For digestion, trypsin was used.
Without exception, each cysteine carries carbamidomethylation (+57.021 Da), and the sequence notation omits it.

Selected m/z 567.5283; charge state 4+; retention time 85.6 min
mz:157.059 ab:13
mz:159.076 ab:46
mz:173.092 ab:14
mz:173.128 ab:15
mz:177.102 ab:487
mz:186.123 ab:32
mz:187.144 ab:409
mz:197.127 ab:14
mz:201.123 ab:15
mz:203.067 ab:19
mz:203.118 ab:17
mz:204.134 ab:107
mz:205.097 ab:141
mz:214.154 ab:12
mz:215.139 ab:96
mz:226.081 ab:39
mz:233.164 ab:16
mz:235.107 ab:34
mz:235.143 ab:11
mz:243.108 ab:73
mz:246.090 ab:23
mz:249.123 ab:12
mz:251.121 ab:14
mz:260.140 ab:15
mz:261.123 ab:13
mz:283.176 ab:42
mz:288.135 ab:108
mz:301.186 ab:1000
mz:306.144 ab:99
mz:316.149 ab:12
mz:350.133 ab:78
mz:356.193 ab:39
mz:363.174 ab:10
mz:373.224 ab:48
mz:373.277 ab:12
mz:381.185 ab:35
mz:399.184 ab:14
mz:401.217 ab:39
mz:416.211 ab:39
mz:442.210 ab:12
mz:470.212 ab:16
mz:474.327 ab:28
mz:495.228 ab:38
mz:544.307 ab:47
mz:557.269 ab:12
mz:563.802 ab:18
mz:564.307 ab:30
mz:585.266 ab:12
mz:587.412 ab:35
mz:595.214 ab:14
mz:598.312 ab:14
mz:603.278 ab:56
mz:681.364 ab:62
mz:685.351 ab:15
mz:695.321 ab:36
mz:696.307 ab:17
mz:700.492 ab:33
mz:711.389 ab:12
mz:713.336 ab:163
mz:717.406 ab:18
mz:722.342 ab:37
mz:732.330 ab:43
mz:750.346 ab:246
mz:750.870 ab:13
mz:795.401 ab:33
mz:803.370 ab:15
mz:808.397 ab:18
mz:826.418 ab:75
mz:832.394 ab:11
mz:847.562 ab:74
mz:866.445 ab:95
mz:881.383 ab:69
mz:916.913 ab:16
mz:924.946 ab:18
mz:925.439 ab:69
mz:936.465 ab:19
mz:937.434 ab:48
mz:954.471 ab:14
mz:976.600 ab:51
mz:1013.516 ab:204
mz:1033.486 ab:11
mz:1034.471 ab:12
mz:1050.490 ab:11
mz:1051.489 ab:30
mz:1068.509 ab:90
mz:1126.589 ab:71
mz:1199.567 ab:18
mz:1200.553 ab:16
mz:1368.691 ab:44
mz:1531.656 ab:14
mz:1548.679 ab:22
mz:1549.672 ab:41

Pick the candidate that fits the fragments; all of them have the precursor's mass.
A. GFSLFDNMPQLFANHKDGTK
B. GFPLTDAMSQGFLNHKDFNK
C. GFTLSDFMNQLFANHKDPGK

Best fit: C
Counting the matched b and y ions gives 2 for A, 1 for B and 14 for C.

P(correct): 99%
Marked peaks: y2 +GK at 204.134, y3 +P at 301.186, y4 +D at 416.211, y5 +K at 544.307, y6 +H at 681.364, y7 +N at 795.401, y8 +A at 866.445, y9 +F at 1013.516, y10 +L at 1126.589, y10^2 at 563.802, y12 +NQ at 1368.691, y16^2 at 924.946, b2 +GF at 205.097, b3 +T at 306.144, y2-18 at 186.123, y3-18 at 283.176, y4-17 at 399.184, b3-18 at 288.135, b4-18 at 401.217, b6-18 at 603.278, b7-18 at 750.346, b8-18 at 881.383, a2 at 177.102, int. LS-28 at 173.128, int. TL-28 at 187.144, int. TL-18 at 197.127, int. LS at 201.123, int. SD at 203.067, int. TL at 215.139, int. NQ at 243.108, int. MN at 246.090, int. FT at 249.123, int. LSD at 316.149, int. SDF at 350.133, int. NQL at 356.193, int. HKD at 381.185, int. FANH at 470.212, int. NHKD at 495.228
Another precursor seems to contribute: SAEFLLTLLK, 2+, precursor 567.84. Ions: b2 at 159.076, y3 at 373.277, y4 at 474.327, y5 at 587.412, y6 at 700.492, y7 at 847.562, y8 at 976.600